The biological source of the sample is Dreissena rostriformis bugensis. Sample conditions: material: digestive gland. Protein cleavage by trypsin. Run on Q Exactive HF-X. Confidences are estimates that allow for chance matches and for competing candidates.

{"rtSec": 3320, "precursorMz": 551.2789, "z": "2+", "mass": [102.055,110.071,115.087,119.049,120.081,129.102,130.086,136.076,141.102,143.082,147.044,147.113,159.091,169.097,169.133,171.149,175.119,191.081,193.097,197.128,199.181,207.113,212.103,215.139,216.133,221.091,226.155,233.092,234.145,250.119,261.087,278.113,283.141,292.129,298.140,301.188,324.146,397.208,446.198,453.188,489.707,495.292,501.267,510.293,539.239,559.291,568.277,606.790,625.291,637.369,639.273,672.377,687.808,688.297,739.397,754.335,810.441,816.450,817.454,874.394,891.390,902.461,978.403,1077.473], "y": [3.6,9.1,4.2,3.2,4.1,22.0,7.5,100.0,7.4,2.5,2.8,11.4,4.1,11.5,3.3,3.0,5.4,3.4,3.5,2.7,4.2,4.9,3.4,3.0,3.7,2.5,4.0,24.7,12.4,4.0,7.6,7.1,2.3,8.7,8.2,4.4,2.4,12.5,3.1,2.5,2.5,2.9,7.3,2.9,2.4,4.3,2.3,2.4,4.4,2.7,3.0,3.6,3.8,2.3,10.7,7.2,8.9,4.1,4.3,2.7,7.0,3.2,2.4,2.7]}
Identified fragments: 136.076 (Y immonium) | 129.102 (y(1)-H2O) | 397.208 (y(3)) | 234.145 (y(2)) | 147.113 (y(1)) | 739.397 (y(7)) | 810.441 (y(8)) | 292.129 (b(3)) | 130.086 (y(1)-NH3) | 216.133 (y(2)-H2O) | 193.097 (internal-GY-CO) | 510.293 (y(4)) | 221.091 (internal-GY)
Proposed peptide: AGYAGTAIYSK, 90%
PTMs: none
Matched intensity: 47%
Source protein: DNA-(apurinic or apyrimidinic site) endonuclease (DPMN_041028, A0A9D4HVQ8)
Protein positions: 162-172
Residues whose order the peaks leave open: A1-Y3, G5-A7
Probable co-eluting peptide: YNPAEWHENNYSK (3+), giving 278.113 (b(2)) | 625.291 (y(5)) | 754.335 (y(6)) | 891.390 (y(7)) | 1077.473 (y(8))